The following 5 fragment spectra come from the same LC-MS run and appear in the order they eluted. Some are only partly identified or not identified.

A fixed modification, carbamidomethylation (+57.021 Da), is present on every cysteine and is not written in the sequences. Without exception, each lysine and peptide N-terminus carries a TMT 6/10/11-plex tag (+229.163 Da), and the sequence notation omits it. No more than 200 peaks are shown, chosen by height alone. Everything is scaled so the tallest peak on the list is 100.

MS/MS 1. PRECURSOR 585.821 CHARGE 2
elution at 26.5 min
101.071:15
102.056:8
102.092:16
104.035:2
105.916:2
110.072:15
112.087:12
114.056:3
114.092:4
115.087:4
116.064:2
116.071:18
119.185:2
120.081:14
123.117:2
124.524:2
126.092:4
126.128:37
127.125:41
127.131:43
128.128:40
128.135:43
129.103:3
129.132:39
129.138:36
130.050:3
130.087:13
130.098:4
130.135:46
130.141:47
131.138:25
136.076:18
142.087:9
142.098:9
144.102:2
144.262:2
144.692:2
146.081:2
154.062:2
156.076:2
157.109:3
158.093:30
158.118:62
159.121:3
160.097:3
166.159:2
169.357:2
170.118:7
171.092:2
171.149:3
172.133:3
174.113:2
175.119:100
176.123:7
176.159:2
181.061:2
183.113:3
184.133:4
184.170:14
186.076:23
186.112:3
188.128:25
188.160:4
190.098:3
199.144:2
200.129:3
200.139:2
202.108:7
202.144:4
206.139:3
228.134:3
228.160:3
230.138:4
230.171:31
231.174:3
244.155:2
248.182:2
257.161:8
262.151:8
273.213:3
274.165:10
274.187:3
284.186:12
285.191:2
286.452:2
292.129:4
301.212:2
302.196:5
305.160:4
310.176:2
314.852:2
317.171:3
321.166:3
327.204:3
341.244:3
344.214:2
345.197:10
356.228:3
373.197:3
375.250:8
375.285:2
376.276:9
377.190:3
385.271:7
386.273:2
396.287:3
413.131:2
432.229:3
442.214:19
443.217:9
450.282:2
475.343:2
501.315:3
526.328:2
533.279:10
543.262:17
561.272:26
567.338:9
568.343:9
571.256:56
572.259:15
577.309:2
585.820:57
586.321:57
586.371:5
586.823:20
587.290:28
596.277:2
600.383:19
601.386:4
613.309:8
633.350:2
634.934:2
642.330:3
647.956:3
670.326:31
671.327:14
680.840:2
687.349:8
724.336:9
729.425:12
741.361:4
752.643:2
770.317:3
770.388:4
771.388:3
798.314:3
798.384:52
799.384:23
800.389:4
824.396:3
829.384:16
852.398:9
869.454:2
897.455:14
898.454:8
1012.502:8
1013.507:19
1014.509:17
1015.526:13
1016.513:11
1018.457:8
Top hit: DD(-h2o)EVQVVR, highly likely, 85%; something unlisted, less likely, 15%
Formula: C47[13C]4H84N13[15N]O17
Share of listed intensity explained: 60%
Fragment matches:
- 175.119: y1
- 274.187: y2
- 501.315: y4
- 600.383: y5
- 729.425: y6
- 345.197: b1
- 442.214: b2
- 571.256: b3
- 670.326: b4
- 798.384: b5
- 897.455: b6
- 157.109: y1-H2O
- 158.093: y1-NH3
- 257.161: y2-NH3
- 356.228: y3-NH3
- 543.262: a3
- 642.330: a4
- 770.388: a5
- 869.454: a6
- 577.309: precursor-NH3++
- 585.820: precursor++
- 327.204: internal VQV
- 101.071: Q immonium
- 102.056: E immonium
- 112.087: R-NH3 immonium
- 230.171: cleaved tag
- 126.128: reporter ion
- 127.125: reporter ion
- 127.131: reporter ion
- 128.128: reporter ion
- 128.135: reporter ion
- 129.132: reporter ion
- 129.138: reporter ion
- 130.135: reporter ion
- 130.141: reporter ion
- 131.138: reporter ion
- 176.123: y1 13C
- 231.174: cleaved tag 13C
- 443.217: b2 13C
- 572.259: b3 13C
- 586.321: precursor++ 13C
- 586.823: precursor++ 13C2
- 601.386: y5 13C
- 671.327: b4 13C
- 771.388: a5 13C
- 799.384: b5 13C
- 800.389: b5 13C2
- 898.454: b6 13C

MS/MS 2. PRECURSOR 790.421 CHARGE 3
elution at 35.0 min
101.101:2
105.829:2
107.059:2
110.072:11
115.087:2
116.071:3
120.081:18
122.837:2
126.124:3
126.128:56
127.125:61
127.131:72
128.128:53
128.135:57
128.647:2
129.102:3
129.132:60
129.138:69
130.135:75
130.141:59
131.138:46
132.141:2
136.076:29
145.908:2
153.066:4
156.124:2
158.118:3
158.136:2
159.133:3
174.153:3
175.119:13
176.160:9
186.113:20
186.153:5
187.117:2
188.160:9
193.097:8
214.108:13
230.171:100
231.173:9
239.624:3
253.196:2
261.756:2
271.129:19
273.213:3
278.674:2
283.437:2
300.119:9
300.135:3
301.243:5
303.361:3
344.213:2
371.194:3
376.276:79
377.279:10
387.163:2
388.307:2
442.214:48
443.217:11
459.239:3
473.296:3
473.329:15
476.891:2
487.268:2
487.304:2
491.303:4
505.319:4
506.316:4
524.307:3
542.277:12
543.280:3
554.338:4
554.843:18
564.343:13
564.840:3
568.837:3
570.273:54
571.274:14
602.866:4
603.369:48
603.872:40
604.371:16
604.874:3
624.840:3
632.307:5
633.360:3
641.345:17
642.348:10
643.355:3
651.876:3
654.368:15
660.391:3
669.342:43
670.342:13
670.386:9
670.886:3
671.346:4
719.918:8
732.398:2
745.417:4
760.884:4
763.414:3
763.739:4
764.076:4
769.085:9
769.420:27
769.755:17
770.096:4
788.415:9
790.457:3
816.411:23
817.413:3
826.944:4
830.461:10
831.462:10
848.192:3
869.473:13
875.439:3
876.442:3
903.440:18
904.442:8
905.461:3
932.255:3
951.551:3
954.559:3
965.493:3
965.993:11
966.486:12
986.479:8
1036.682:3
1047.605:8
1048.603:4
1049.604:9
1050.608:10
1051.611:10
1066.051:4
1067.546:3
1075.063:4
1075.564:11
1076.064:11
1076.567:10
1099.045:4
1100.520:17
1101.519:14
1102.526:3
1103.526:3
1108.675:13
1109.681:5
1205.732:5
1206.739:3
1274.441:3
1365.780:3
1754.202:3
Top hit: D(-h2o)DQVFSM(ox)NPPKYDK, about even, 45%; DD(-h2o)QVFSM(ox)NPPKYDK, about even, 45%
The site of the modification is ambiguous.
From protein: Myosin-4 (Myh4, Q5SX39)
Protein's organism: Mus musculus
Fragment matches for the leading candidate:
- 376.276: y1
- 491.303: y2
- 654.368: y3
- 506.316: y4++
- 1108.675: y5
- 554.843: y5++
- 1205.732: y6
- 603.369: y6++
- 660.391: y7++
- 643.355: y12+++
- 442.214: b2
- 570.273: b3
- 669.342: b4
- 816.411: b5
- 903.440: b6
- 473.296: y2-H2O
- 651.876: y7-NH3++
- 986.479: b7-CH4SO
- 1100.520: b8-CH4SO
- 542.277: a3
- 641.345: a4
- 788.415: a5
- 769.085: precursor-CH4SO+++
- 830.461: internal PPKYD
- 120.081: F immonium
- 136.076: Y immonium
- 230.171: cleaved tag
- 126.124: reporter ion
- 126.128: reporter ion
- 127.125: reporter ion
- 127.131: reporter ion
- 128.128: reporter ion
- 128.135: reporter ion
- 129.132: reporter ion
- 129.138: reporter ion
- 130.135: reporter ion
- 130.141: reporter ion
- 131.138: reporter ion
- 132.141: reporter ion 13C
- 231.173: cleaved tag 13C
- 377.279: y1 13C
- 443.217: b2 13C
- 543.280: a3 13C
- 571.274: b3 13C
- 603.872: y6++ 13C
- 604.371: y6++ 13C2
- 604.874: y6++ 13C3
- 642.348: a4 13C
- 670.342: b4 13C
- 671.346: b4 13C2
- 817.413: b5 13C
- 831.462: internal PPKYD 13C
- 904.442: b6 13C
- 1101.519: b8-CH4SO 13C
- 1102.526: b8-CH4SO 13C2
- 1103.526: b8-CH4SO 13C3
- 1109.681: y5 13C
- 1206.739: y6 13C

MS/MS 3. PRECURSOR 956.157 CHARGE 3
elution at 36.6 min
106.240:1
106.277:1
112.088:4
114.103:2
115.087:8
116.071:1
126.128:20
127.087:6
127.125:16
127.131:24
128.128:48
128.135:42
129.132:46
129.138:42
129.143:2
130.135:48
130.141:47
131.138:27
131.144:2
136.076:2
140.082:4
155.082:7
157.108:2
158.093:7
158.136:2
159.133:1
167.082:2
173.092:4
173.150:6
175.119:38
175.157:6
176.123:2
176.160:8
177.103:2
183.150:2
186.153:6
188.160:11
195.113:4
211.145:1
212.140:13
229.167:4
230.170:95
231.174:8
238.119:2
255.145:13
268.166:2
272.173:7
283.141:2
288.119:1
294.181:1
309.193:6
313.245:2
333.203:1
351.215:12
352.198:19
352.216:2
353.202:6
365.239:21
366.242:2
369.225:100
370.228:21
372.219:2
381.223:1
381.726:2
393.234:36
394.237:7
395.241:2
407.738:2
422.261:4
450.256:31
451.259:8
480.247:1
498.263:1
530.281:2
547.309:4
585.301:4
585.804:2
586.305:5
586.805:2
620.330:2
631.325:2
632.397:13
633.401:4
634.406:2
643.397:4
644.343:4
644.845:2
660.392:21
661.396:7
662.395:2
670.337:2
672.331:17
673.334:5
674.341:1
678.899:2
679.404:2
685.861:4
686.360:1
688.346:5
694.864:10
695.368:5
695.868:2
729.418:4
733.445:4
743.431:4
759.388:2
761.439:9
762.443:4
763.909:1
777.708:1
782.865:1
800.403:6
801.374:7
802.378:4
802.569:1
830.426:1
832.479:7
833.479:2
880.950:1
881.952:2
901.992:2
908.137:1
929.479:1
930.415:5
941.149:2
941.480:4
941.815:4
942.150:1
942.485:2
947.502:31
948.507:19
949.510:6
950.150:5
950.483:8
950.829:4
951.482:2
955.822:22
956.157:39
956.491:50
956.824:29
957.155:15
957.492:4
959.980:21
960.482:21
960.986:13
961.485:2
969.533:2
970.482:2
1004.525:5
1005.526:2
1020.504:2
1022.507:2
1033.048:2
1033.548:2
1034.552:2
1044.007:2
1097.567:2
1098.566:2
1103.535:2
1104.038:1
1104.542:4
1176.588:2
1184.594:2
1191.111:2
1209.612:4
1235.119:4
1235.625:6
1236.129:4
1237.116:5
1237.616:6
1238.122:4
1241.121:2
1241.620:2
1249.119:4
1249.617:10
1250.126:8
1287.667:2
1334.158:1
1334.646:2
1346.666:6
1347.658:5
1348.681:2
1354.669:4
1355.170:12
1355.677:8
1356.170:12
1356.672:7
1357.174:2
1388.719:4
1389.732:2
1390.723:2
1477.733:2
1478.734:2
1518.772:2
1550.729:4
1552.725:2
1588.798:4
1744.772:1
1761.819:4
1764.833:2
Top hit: YGPLTADGTTAAETKEESSEPPR at M+1, almost certain, 99%
Formula: C117[13C]8H199N29[15N]2O45
Share of listed intensity explained: 82%
Fragment matches:
- 175.119: y1
- 272.173: y2
- 369.225: y3
- 498.263: y4
- 585.301: y5
- 672.331: y6
- 801.374: y7
- 930.415: y8
- 1287.667: y9
- 644.343: y9++
- 1388.719: y10
- 694.864: y10++
- 759.388: y11++
- 1588.798: y12
- 830.426: y13++
- 880.950: y14++
- 959.980: y16++
- 1103.535: y19++
- 1237.116: y22++
- 393.234: b1
- 450.256: b2
- 547.309: b3
- 660.392: b4
- 761.439: b5
- 832.479: b6
- 947.502: b7
- 1004.525: b8
- 1348.681: b12
- 1477.733: b13
- 1033.048: b16++
- 1097.567: b17++
- 1184.594: b19++
- 1249.119: b20++
- 157.108: y1-H2O
- 158.093: y1-NH3
- 255.145: y2-NH3
- 351.215: y3-H2O
- 352.198: y3-NH3
- 685.861: y10-H2O++
- 1044.007: y18-H2O++
- 743.431: b5-H2O
- 365.239: a1
- 422.261: a2
- 632.397: a4
- 733.445: a5
- 950.150: precursor-NH3+++
- 955.822: precursor+++
- 127.087: internal GP-CO
- 155.082: internal GP
- 173.092: internal TA
- 183.150: internal PL-CO
- 195.113: internal PP
- 211.145: internal PL
- 268.166: internal GPL
- 288.119: internal TAD
- 112.088: R-NH3 immonium
- 136.076: Y immonium
- 230.170: cleaved tag
- 126.128: reporter ion
- 127.125: reporter ion
- 127.131: reporter ion
- 128.128: reporter ion
- 128.135: reporter ion
- 129.132: reporter ion
- 129.138: reporter ion
- 129.143: reporter ion
- 130.135: reporter ion
- 130.141: reporter ion
- 131.138: reporter ion
- 131.144: reporter ion
- 176.123: y1 13C
- 231.174: cleaved tag 13C
- 352.216: y3-H2O 13C
- 353.202: y3-NH3 13C
- 366.242: a1 13C
- 370.228: y3 13C
- 394.237: b1 13C
- 395.241: b1 13C2
- 451.259: b2 13C
- 586.305: y5 13C
- 633.401: a4 13C
- 634.406: a4 13C2
- 644.845: y9++ 13C
- 661.396: b4 13C
- 662.395: b4 13C2
- 673.334: y6 13C
- 674.341: y6 13C2
- 686.360: y10-H2O++ 13C
- 695.368: y10++ 13C
- 695.868: y10++ 13C2
- 762.443: b5 13C
- 802.378: y7 13C
- 833.479: b6 13C
- 948.507: b7 13C
- 949.510: b7 13C2
- 950.483: precursor-NH3+++ 13C
- 956.157: precursor+++ 13C
- 956.491: precursor+++ 13C2
- 956.824: precursor+++ 13C3
- 960.482: y16++ 13C
- 960.986: y16++ 13C2
- 961.485: y16++ 13C3
- 1005.526: b8 13C
- 1033.548: b16++ 13C
- 1104.038: y19++ 13C
- 1237.616: y22++ 13C
- 1238.122: y22++ 13C2
- 1249.617: b20++ 13C
- 1250.126: b20++ 13C2
- 1389.732: y10 13C
- 1478.734: b13 13C

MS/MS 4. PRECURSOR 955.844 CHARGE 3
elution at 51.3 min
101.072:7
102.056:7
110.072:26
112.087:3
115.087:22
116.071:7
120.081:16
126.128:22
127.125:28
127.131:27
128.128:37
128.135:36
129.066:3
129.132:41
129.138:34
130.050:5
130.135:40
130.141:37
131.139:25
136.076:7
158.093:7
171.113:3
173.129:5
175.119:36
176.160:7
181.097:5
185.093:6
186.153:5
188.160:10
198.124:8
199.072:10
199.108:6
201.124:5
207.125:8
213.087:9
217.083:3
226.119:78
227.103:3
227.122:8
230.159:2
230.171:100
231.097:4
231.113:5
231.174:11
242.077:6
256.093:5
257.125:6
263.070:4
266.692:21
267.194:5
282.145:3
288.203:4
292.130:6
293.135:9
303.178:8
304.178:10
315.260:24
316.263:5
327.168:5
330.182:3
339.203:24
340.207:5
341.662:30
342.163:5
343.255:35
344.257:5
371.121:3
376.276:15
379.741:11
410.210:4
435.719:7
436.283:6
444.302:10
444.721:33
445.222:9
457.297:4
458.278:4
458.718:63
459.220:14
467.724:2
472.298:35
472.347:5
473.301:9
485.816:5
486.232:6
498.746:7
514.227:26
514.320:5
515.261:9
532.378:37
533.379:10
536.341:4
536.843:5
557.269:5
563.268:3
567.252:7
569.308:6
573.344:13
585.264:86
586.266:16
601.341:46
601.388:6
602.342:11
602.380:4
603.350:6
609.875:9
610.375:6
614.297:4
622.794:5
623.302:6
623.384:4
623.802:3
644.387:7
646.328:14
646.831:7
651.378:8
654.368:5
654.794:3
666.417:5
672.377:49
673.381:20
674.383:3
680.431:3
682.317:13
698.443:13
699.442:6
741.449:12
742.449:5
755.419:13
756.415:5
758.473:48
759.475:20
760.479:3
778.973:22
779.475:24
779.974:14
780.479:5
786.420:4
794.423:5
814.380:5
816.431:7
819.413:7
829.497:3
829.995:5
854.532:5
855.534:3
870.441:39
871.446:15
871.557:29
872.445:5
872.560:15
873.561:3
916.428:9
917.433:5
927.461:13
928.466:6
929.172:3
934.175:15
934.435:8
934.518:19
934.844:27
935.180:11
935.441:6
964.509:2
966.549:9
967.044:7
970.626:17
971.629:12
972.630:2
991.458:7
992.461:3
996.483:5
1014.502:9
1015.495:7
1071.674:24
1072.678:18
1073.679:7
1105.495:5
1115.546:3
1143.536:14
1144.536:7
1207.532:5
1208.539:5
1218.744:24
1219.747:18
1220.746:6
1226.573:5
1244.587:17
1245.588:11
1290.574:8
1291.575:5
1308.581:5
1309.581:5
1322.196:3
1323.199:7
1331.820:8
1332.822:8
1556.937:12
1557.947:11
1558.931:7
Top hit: IEEAM(ox)DGSETPQLFTVLPEKR at M+1, almost certain, 99%
Formula: C120[13C]8H208N28[15N]2O41S
Share of listed intensity explained: 62%
From protein: Splicing factor 3B subunit 2 (Sf3b2, Q3UJB0)
Protein's organism: Mus musculus
Fragment matches:
- 175.119: y1
- 532.378: y2
- 266.692: y2++
- 758.473: y4
- 379.741: y4++
- 871.557: y5
- 436.283: y5++
- 970.626: y6
- 485.816: y6++
- 1071.674: y7
- 536.341: y7++
- 1218.744: y8
- 609.875: y8++
- 1331.820: y9
- 666.417: y9++
- 1556.937: y11
- 778.973: y11++
- 829.497: y12++
- 343.255: b1
- 472.298: b2
- 601.341: b3
- 672.377: b4
- 819.413: b5
- 934.435: b6
- 991.458: b7
- 1207.532: b9
- 1308.581: b10
- 158.093: y1-NH3
- 644.387: y3-NH3
- 741.449: y4-NH3
- 854.532: y5-NH3
- 654.368: b4-H2O
- 755.419: b5-CH4SO
- 870.441: b6-CH4SO
- 916.428: b6-H2O
- 927.461: b7-CH4SO
- 1014.502: b8-CH4SO
- 1143.536: b9-CH4SO
- 1244.587: b10-CH4SO
- 1290.574: b10-H2O
- 315.260: a1
- 444.302: a2
- 573.344: a3
- 934.175: precursor-CH4SO+++
- 327.168: internal TPQ
- 339.203: internal PQL
- 101.072: Q immonium
- 102.056: E immonium
- 112.087: R-NH3 immonium
- 120.081: F immonium
- 230.171: cleaved tag
- 126.128: reporter ion
- 127.125: reporter ion
- 127.131: reporter ion
- 128.128: reporter ion
- 128.135: reporter ion
- 129.132: reporter ion
- 129.138: reporter ion
- 130.135: reporter ion
- 130.141: reporter ion
- 131.139: reporter ion
- 231.174: cleaved tag 13C
- 267.194: y2++ 13C
- 316.263: a1 13C
- 340.207: internal PQL 13C
- 344.257: b1 13C
- 473.301: b2 13C
- 533.379: y2 13C
- 536.843: y7++ 13C
- 602.342: b3 13C
- 603.350: b3 13C2
- 610.375: y8++ 13C
- 673.381: b4 13C
- 674.383: b4 13C2
- 742.449: y4-NH3 13C
- 759.475: y4 13C
- 760.479: y4 13C2
- 779.475: y11++ 13C
- 779.974: y11++ 13C2
- 780.479: y11++ 13C3
- 829.995: y12++ 13C
- 855.534: y5-NH3 13C
- 871.446: b6-CH4SO 13C
- 872.445: b6-CH4SO 13C2
- 872.560: y5 13C
- 873.561: y5 13C2
- 917.433: b6-H2O 13C
- 928.466: b7-CH4SO 13C
- 971.629: y6 13C
- 972.630: y6 13C2
- 992.461: b7 13C
- 1072.678: y7 13C
- 1073.679: y7 13C2
- 1144.536: b9-CH4SO 13C
- 1208.539: b9 13C
- 1219.747: y8 13C
- 1220.746: y8 13C2
- 1245.588: b10-CH4SO 13C
- 1291.575: b10-H2O 13C
- 1309.581: b10 13C
- 1332.822: y9 13C
- 1557.947: y11 13C

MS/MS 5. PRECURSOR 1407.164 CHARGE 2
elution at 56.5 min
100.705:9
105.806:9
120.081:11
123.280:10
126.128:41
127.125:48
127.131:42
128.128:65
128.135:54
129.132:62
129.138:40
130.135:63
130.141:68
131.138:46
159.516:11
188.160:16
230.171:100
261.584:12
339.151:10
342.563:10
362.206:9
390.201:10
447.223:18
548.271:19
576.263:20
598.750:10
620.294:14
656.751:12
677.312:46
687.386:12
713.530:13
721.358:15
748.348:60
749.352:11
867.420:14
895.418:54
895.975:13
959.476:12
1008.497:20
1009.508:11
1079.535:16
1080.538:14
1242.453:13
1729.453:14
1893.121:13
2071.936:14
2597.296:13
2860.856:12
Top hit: CGETAFIAPQCEM(ox)IPIEWVCR at M+1, highly likely, 85%; CGETAFIAP(ox)QCEMIPIEWVCR at M+1, less likely, 10%
The site of the modification is ambiguous.
Formula: C119[13C]4H191N30[15N]O36S4
Share of listed intensity explained: 80%
From protein: Bifunctional phosphoribosylaminoimidazole carboxylase/phosphoribosylaminoimidazole succinocarboxamide synthetase (Paics, Q9DCL9)
Protein's organism: Mus musculus
Fragment matches for the leading candidate:
- 620.294: y4
- 959.476: y7
- 390.201: b1
- 447.223: b2
- 576.263: b3
- 677.312: b4
- 748.348: b5
- 895.418: b6
- 1008.497: b7
- 1079.535: b8
- 362.206: a1
- 548.271: a3
- 867.420: a6
- 120.081: F immonium
- 230.171: cleaved tag
- 126.128: reporter ion
- 127.125: reporter ion
- 127.131: reporter ion
- 128.128: reporter ion
- 128.135: reporter ion
- 129.132: reporter ion
- 129.138: reporter ion
- 130.135: reporter ion
- 130.141: reporter ion
- 131.138: reporter ion
- 749.352: b5 13C
- 1009.508: b7 13C
- 1080.538: b8 13C

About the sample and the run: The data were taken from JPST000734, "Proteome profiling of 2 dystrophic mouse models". organism=Mus musculus. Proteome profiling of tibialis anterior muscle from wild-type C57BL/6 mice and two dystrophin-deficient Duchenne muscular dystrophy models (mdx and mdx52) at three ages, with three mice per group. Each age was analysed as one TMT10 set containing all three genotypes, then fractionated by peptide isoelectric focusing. The sample: strain: C57BL/6 background; material: tibialis anterior muscle; health: mixed: healthy and Duchenne muscular dystrophy models; time: 80 weeks of age; multiplexed genotypes: wild type, mdx, mdx52 (3 mice each); fraction: IEF fraction 31. Enzyme used for proteolysis: trypsin. Spectra were recorded on Q Exactive using HCD fragmentation.